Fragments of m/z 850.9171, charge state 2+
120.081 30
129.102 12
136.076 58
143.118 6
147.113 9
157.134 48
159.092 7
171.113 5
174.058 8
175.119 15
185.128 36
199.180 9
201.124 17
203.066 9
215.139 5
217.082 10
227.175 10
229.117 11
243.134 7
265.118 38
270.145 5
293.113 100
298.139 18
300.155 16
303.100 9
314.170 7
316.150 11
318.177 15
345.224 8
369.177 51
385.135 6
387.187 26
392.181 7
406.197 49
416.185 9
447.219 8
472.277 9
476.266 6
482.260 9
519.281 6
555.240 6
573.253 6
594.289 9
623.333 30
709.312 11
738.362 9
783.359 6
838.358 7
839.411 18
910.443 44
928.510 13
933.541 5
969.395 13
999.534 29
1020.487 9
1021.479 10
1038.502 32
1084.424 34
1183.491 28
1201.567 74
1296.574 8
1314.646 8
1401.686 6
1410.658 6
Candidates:
1) AIDSIYQATDFMGIR (99%)
PTMs: none
Formula: C75H117N19O24S
Theoretical neutral mass: 1699.8240 Da
Mass error: -2.5 ppm
Protein's organism: Dicentrarchus labrax
Observed mass: 1699.820 Da
Interpreted peaks: 120.081 (imm(F)); 136.076 (imm(Y)); 143.118 (GI-28 internal); 157.134 (a2); 171.113 (GI internal); 175.119 (y1); 185.128 (b2); 201.124 (SI internal); 203.066 (DS internal); 217.082 (TD internal); 229.117 (ID internal); 298.139 (IDS-18 internal); 300.155 (b3); 316.150 (IDS internal); 345.224 (y3); 369.177 (b4-18); 387.187 (b4); 476.266 (y4); 482.260 (b5-18); 623.333 (y5); 738.362 (y6); 839.411 (y7); 910.443 (y8); 1020.487 (y9-18); 1021.479 (y9-17); 1038.502 (y9); 1201.567 (y10); 1314.646 (y11); 1401.686 (y12)
Further peaks fit a co-eluting peptide: YELLVDMEDFEGNK, charge 2, m/z 851.38; its peaks: 147.113 (y1); 293.113 (b2); 318.177 (y3); 406.197 (b3); 447.219 (y4); 519.281 (b4); 594.289 (y5); 709.312 (y6); 838.358 (y7); 969.395 (y8); 1084.424 (y9); 1183.491 (y10); 1296.574 (y11)

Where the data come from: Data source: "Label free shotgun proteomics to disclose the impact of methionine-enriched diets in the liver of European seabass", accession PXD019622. Species sampled: Dicentrarchus labrax. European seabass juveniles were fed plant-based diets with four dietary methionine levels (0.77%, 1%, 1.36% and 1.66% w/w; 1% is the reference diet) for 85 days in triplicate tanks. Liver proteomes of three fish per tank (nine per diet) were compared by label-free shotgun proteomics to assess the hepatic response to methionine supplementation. The sample: material: liver; time: 85 days of feeding. The proteins were cleaved with trypsin. The instrument in this experiment was Q Exactive.